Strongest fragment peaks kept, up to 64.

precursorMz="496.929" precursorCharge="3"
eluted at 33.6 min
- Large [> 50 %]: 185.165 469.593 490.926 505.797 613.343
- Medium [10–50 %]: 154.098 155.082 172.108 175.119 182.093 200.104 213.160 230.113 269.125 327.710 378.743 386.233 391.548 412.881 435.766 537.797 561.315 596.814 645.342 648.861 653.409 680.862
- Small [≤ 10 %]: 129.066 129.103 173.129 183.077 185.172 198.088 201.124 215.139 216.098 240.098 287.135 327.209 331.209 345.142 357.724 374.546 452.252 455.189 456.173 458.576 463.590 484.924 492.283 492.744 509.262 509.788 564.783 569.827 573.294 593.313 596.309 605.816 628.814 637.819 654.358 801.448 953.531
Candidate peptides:
1. QASQGM[Oxidation]VGQLAARR | 99%
PTMs: oxidation on M6; Intensity explained: 46%; Bond coverage: 8 of 13; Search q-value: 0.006; Source protein: RuvB-like 2 (RUVBL2, Q9Y230); Protein positions: 41-54; Taxon: Homo sapiens; Stretches of unproven order: G5-M6, Q9-R13
Identified fragments: 172.108 is a2 | 175.119 is y1 | 182.093 is b2-H2O | 183.077 is b2-NH3 | 200.104 is b2 | 269.125 is b3-H2O | 287.135 is b3 | 357.724 is y6^2+ | 386.233 is y7^2+ | 435.766 is y8^2+ | 455.189 is b5-NH3 | 490.926 is precursor-H2O^3+ | 505.797 is y10-CH4SO^2+ | 537.797 is y10^2+ | 593.313 is y11-NH3^2+ | 613.343 is y12-CH4SO^2+ | 645.342 is y12^2+ | 648.861 is y13-CH4SO^2+ | 680.862 is y13^2+

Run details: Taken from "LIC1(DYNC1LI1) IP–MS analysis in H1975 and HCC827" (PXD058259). Sampled organism(s): Homo sapiens. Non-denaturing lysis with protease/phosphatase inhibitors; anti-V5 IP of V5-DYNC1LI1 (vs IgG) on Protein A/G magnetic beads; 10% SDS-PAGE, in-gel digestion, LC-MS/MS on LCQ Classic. Experimental condition: strain: HCC827; material: cell lysate immunoprecipitate; extract: anti-V5 immunoprecipitation, in-gel digest. Protein cleavage by trypsin. Fragmentation mode: HCD.